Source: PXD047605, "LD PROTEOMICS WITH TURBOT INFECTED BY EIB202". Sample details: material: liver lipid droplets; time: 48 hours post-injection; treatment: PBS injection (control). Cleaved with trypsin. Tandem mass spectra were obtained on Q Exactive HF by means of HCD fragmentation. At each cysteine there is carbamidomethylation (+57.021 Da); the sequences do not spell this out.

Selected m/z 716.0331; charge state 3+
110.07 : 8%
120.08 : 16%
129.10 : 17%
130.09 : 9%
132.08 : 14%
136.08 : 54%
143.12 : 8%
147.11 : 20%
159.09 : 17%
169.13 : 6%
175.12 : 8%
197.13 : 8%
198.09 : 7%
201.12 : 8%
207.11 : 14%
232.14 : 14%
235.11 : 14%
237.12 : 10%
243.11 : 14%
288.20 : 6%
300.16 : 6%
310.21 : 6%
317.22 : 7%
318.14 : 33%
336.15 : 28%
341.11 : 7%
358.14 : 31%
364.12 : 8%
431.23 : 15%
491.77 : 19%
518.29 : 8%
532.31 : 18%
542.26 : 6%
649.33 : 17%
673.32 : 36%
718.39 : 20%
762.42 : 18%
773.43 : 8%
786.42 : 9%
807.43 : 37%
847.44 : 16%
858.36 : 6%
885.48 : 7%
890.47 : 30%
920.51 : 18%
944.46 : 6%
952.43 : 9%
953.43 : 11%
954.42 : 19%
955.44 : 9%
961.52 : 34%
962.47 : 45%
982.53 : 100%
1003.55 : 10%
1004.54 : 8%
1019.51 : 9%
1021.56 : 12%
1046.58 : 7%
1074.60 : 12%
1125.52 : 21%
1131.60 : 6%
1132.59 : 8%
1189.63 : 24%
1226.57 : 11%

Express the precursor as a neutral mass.
The expression (m/z − 1.00728) × 3 evaluates to 2145.077 Da.

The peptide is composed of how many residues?
18 amino acid residues.

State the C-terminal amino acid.
Lysine, written K.

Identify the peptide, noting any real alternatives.
KYSLSLDITYDEWSQGIK (fairly high, 90%)

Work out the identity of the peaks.
y1-H2O: 129.10
y1-NH3: 130.09
imm(Y): 136.08
y1: 147.11
imm(W): 159.09
y3: 317.22
y5: 532.31
y6: 718.39
b7: 807.43
y7: 847.44
b8: 920.51
y8-H2O: 944.46
y8: 962.47
b9-H2O: 1003.55
b9-NH3: 1004.54
b9: 1021.56
y9: 1125.52
y10: 1226.57

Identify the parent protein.
Ig-like domain-containing protein (A0A8D3AFN8), residues 414 to 431; it is shared, with other genes numbering 1.

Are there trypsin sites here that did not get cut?
1 altogether: after K1.